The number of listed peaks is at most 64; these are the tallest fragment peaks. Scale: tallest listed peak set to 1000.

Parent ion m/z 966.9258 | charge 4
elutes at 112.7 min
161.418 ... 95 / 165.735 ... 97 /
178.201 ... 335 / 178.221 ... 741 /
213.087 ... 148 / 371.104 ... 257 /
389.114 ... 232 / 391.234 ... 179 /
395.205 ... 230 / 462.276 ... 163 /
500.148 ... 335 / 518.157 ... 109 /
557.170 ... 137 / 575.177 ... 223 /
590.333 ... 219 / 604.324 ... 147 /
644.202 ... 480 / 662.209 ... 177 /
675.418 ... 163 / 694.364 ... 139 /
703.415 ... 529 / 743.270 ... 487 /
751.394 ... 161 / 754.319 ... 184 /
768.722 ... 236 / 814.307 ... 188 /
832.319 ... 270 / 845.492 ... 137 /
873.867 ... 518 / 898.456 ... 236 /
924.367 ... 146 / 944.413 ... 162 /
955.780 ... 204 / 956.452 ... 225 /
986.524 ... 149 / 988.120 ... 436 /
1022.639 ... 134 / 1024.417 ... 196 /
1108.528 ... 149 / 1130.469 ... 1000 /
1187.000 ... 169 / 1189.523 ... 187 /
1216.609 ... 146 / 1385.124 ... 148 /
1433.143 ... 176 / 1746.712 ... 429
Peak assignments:
* 213.087 = PD internal
* 371.104 = b4-H2O+
* 389.114 = b4+
* 391.234 = PPPV internal
* 395.205 = y3+
* 462.276 = PPPVA internal
* 500.148 = b5-H2O+
* 518.157 = b5+
* 557.170 = b6-H2O+
* 575.177 = b6+
* 590.333 = PPPVAQ internal
* 644.202 = b7-H2O+
* 662.209 = b7+
* 694.364 = y6+
* 743.270 = b8-H2O+
* 751.394 = y7+
* 814.307 = b9-H2O+
* 832.319 = b9+
* 873.867 = y15++
* 898.456 = y8+
* 988.120 = y27+++
* 1130.469 = y20++
* 1187.000 = y21++
* 1189.523 = y10+
* 1433.143 = y26++
* 1746.712 = y15+
Top hit: C[Pyro-carbamidomethyl]SGTEGSVAAPPPVAQLPDAETPSEEDC[Carbamidomethyl]MFGNGKGYR (prob. 35%)

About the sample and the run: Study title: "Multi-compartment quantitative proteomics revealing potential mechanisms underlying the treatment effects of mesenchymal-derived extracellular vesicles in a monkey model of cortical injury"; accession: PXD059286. The sample derives from Macaca mulatta. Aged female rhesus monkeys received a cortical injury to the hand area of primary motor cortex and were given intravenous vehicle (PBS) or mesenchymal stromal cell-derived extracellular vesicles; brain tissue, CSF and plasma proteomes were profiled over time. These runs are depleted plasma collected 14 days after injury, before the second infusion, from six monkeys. Protein digestion was performed with trypsin. Measured on Orbitrap Fusion Lumos (HCD).